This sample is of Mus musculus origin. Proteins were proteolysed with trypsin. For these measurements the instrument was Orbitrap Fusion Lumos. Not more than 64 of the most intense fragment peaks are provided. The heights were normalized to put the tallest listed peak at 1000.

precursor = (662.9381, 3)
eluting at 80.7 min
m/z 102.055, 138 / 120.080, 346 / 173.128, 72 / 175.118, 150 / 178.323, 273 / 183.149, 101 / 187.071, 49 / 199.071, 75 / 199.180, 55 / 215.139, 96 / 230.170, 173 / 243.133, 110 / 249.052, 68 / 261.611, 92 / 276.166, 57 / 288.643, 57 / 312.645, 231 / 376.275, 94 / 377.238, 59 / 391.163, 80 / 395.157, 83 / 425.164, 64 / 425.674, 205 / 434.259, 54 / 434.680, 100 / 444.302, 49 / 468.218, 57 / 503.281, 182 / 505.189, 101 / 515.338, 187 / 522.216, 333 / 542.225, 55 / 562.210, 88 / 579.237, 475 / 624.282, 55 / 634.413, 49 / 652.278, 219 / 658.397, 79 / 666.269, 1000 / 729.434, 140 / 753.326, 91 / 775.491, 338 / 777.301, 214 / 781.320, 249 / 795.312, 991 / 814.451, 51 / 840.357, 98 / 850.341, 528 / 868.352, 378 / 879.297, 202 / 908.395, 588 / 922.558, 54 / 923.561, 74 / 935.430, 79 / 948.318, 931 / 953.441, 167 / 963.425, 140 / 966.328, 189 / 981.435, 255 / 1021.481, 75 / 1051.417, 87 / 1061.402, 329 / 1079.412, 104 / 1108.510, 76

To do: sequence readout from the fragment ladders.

The precursor, m/z 662.9381 with charge state 3+, has neutral mass 1985.792 Da.

Take water plus a proton (19.018) as the start and read the y series from the C-terminus:
y1 175.118: +156.100 = R
y2 276.166: +101.048 = T
y3 425.164: +148.998 = C(+45.99)
y4 522.216: +97.052 = P
y5 579.237: +57.021 = G
y6 666.269: +87.032 = S
y7 795.312: +129.043 = E
y8 908.395: +113.083 = L/I
y9 1021.481: +113.086 = L/I
y10 1108.510: +87.029 = S
From the final y ion to the whole peptide (MH+): 878.29 = an unresolved gap

b ladder (N-terminus first), start = proton (1.007):
b1 377.238: +376.231 = F with the terminal +229.16
b2 434.259: +57.021 = G
b 879.297: +445.038 = an unresolved gap
b 966.328: +87.031 = S
b 1079.412: +113.084 = L/I

The steps fix (tmt)-FG[445.038 Da]SLLESGPC(mmts)TR, where a mass stands for residues that they leave open. Leu and Ile weigh the same, so both are written L.

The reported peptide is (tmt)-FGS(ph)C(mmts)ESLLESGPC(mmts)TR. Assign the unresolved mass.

S(ph)C(mmts)E weighs 445.038, for the gap of 445.038.
The peptide's calculated mass is 1985.796 Da.

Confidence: high
Fragment assignments: 102.055 [imm E], 120.080 [imm F], 175.118 [y1+], 215.139 [int(LE-CO)], 230.170 [tag ion], 243.133 [int(LE)], 261.611 [y4++], 276.166 [y2+], 377.238 [b1+], 425.164 [y3+], 434.259 [b2+], 503.281 [b3-H3PO4+], 505.189 [y4-NH3+], 522.216 [y4+], 562.210 [y5-NH3+], 579.237 [y5+], 652.278 [b4-H3PO4+], 666.269 [y6+], 777.301 [y7-H2O+], 781.320 [b5-H3PO4+], 795.312 [y7+], 868.352 [b6-H3PO4+], 879.297 [b5+], 908.395 [y8+], 948.318 [b6-H2O+], 966.328 [b6+], 981.435 [b7-H3PO4+], 1021.481 [y9+], 1051.417 [a7+], 1061.402 [b7-H2O+], 1079.412 [b7+], 1108.510 [y10+]